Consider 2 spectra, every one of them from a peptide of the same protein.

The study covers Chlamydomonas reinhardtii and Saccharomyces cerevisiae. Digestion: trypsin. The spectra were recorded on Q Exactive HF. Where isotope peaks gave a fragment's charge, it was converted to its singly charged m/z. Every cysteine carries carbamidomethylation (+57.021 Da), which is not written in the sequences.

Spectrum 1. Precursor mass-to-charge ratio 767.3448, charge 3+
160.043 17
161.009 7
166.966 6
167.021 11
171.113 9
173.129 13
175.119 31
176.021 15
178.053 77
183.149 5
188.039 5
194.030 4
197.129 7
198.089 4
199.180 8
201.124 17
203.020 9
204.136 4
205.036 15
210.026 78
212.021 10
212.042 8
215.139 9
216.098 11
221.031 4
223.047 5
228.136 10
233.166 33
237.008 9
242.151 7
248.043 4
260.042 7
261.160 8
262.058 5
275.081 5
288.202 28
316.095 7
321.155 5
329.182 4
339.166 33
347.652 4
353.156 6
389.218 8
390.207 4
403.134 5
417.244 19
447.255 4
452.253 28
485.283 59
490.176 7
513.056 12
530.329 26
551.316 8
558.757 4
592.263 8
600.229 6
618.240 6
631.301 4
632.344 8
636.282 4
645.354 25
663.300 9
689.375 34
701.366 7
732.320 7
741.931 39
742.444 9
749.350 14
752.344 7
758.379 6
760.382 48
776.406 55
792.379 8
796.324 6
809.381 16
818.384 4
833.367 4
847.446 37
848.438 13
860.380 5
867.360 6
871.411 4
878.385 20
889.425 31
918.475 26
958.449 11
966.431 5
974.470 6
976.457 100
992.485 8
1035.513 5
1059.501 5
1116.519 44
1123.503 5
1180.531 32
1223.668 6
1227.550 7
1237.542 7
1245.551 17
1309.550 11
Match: FIQNCSQIEGM(+15.99)SEDDIELR
Match confidence: firm, 99%
Ion assignments: 175.119: y1, 233.166: a2, 261.160: b2, 288.202: y2, 329.182: int. SQI, 389.218: b3, 417.244: y3, 530.329: y4, 645.354: y5, 663.300: b5, 732.320: b6-H2O, 760.382: y6, 860.380: b7-H2O, 871.411: y7-H2O, 878.385: b7, 889.425: y7, 958.449: y8-H2O, 976.457: y8, 1059.501: y9-CH4SO, 1116.519: y10-CH4SO, 1123.503: y9, 1180.531: y10, 1245.551: y11-CH4SO, 1309.550: y11

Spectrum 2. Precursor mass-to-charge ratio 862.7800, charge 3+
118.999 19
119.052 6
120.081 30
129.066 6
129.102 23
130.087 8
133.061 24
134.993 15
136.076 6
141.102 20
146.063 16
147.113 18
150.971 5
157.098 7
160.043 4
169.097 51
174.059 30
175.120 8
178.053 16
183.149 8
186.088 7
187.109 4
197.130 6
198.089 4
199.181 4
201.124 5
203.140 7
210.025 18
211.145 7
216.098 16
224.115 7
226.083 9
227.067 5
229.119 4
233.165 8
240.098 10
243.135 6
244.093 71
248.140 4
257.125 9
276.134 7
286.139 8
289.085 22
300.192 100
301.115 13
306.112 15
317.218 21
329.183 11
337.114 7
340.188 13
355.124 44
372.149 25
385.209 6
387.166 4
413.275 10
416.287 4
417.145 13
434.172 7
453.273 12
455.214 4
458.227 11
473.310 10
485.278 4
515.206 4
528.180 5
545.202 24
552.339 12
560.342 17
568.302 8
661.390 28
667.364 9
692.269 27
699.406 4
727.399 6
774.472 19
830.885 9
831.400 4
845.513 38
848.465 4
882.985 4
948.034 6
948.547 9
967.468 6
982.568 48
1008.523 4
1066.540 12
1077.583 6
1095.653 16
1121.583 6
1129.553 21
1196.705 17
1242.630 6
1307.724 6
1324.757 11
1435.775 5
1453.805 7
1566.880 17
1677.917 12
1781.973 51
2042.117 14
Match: (+42.01)-MDQQFLSQLEQTLHAITSGVGLK
Match confidence: firm, 99%
Ion assignments: 120.081: Imm-F, 129.102: y1-H2O, 130.087: y1-NH3, 146.063: a1, 147.113: y1, 157.098: int. GV, 174.059: b1, 198.089: int. SQ-H2O, 201.124: int. LS, 216.098: int. SQ, 243.135: int. LE, 244.093: int. DQ, 248.140: int. QF-CO, 257.125: int. QQ, 276.134: int. QF, 289.085: b2, 300.192: y3-NH3, 317.218: y3, 329.183: int. LSQ, 372.149: int. DQQ, 416.287: y4, 417.145: b3, 458.227: int. SQLE, 473.310: y5, 528.180: b4-NH3, 545.202: b4, 560.342: y6, 661.390: y7, 692.269: b5, 727.399: y14^2, 774.472: y8, 845.513: y9, 882.985: y17-NH3^2, 948.034: y18^2, 982.568: y10, 1095.653: y11, 1196.705: y12, 1307.724: y13-NH3, 1324.757: y13, 1435.775: y14-H2O, 1453.805: y14, 1566.880: y15, 1677.917: y16-NH3, 1781.973: y17, 2042.117: y19

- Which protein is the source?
  Importin subunit beta-4 (KAP123, P40069, Saccharomyces cerevisiae).

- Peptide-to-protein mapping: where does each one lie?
  MDQQFLSQLEQTLHAITSGVGLK (1-23), FIQNCSQIEGMSEDDIELR (531-549).

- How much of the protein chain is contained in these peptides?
  Residue count: 42 covered of 1113 total (4%).